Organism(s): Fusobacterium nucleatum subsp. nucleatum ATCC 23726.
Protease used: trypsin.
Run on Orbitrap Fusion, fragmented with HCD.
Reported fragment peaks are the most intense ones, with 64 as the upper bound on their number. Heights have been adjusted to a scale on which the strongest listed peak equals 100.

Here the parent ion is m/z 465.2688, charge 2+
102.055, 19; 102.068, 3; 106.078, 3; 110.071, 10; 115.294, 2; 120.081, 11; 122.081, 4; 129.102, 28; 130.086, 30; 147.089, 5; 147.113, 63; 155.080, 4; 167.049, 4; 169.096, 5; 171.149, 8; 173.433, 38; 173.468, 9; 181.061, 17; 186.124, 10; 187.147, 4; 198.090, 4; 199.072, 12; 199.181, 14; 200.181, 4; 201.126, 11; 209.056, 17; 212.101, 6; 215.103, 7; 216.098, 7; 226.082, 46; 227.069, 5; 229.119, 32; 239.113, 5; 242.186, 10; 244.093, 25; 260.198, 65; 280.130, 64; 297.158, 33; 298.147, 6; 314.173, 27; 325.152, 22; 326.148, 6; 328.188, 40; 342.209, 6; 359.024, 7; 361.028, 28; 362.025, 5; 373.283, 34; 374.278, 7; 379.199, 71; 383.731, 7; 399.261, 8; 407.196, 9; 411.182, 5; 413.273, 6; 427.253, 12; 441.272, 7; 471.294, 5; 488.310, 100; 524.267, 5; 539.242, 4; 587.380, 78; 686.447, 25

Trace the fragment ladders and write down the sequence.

The precursor has m/z 465.2688 and charge 2+, which gives a neutral mass of 928.523 Da.

y series from the C-terminal end, starting value H2O + H+ (19.018):
y1 147.113: +128.095 = K
y2 260.198: +113.085 = L/I
y3 373.283: +113.085 = L/I
y4 488.310: +115.027 = D
y5 587.380: +99.070 = V
y6 686.447: +99.067 = V
Whole peptide (MH+) minus the last y ion: 243.08 = a gap, perhaps D + Q, or E + N, or G + W

Partial sequence: [243.08]VVDLLK. Each L may be isoleucine.

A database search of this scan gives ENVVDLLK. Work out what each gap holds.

243.08 Da is EN, whose residues add up to 243.086.
Whole peptide: calculated 928.523 Da, measured 928.523.

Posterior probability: 0.99
Matched peaks:
mz,ion
102.06,a(1)
129.10,y(1)-H2O
130.09,y(1)-NH3
147.11,y(1)
201.13,internal-DL-CO
215.10,internal-VD
216.10,a(2)
226.08,b(2)-H2O
227.07,b(2)-NH3
229.12,internal-DL
242.19,y(2)-H2O
244.09,b(2)
260.20,y(2)
314.17,internal-VVD
325.15,b(3)-H2O
328.19,internal-VDL
373.28,y(3)
427.25,internal-VVDL
441.27,internal-VDLL
488.31,y(4)
539.24,b(5)-H2O
587.38,y(5)
686.45,y(6)